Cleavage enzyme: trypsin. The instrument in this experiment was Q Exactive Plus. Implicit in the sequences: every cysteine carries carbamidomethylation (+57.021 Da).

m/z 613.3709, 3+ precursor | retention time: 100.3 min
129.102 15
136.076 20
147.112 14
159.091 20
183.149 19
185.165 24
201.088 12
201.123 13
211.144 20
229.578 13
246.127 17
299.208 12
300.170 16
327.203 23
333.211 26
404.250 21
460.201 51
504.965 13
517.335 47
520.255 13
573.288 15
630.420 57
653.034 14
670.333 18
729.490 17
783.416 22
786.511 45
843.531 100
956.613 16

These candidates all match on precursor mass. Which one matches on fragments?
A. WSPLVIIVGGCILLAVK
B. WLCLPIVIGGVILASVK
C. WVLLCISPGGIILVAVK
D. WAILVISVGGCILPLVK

B, i.e. WLCLPIVIGGVILASVK.

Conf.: high
Matched peaks:
  147.112 y1
  333.211 y3
  404.250 y4
  517.335 y5
  630.420 y6
  729.490 y7
  786.511 y8
  843.531 y9
  956.613 y10
  300.170 b2
  460.201 b3
  573.288 b4
  670.333 b5
  783.416 b6
  129.102 y1-H2O
  183.149 int(LP-CO)
  211.144 int(LP)
  327.203 int(VIGG)
  159.091 imm(W)